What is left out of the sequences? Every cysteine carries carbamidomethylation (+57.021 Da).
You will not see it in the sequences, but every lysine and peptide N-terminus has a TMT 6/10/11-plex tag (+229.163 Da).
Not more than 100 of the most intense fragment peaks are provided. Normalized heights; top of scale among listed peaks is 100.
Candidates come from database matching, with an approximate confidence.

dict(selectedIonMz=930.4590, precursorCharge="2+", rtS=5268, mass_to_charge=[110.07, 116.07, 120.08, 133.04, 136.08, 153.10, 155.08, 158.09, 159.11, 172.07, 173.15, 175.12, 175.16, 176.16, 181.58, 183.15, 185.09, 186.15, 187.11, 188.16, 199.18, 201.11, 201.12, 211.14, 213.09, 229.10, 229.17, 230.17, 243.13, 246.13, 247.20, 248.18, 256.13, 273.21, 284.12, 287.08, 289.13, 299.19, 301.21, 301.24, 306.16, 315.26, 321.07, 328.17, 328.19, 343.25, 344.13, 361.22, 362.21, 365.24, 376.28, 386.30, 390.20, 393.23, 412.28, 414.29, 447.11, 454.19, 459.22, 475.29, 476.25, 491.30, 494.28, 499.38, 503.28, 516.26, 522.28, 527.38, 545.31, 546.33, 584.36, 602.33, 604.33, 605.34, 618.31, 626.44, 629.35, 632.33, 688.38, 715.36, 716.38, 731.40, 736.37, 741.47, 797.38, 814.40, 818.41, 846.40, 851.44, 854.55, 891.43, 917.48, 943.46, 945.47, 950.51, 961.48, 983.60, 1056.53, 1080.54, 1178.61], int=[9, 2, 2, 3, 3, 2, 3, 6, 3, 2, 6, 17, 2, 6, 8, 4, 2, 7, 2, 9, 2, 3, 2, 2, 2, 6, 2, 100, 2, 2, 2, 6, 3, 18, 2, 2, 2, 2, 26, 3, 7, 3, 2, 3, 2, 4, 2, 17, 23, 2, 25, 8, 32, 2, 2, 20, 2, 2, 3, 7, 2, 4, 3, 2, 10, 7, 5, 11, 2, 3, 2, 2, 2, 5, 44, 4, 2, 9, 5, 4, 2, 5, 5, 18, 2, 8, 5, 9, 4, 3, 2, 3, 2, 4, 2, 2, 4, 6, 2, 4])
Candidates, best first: {"CLDPMVYM(ox)NDK": "95%"}
Matched intensity: 45%
Cleavages seen: 9 of 10
Source protein: Protein-tyrosine kinase 2-beta (Ptk2b, Q9QVP9)
Measured neutral mass: 1858.903 Da
Stretches of unproven order: Y7-M8
What each peak is:
  133.04 C(cam) immonium
  136.08 Y immonium
  230.17 intact tag
  328.17 internal-PMV
  344.13 internal-DPM
  362.21 a1
  376.28 y1
  390.20 b1
  475.29 a2
  491.30 y2
  503.28 b2
  605.34 y3
  618.31 b3
  688.38 y4-64
  715.36 b4
  818.41 a5
  846.40 b5
  851.44 y5-64
  917.48 a6
  945.47 b6
  950.51 y6-64
  1178.61 y8-64

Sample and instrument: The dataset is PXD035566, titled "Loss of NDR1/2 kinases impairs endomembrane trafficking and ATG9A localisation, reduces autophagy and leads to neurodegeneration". The sample is from Mus musculus. Experimental condition: strain: C57BL/6J background; material: hippocampus; time: postnatal day 20; extract: total proteome (phospho-enrichment flow-through), high-pH reversed-phase fraction; tmt mix: 5 control and 5 Ndr1/2 double knockout hippocampi; fraction: high-pH fraction 4. The digesting enzyme was trypsin. Note that the data were acquired on Orbitrap Eclipse with HCD fragmentation.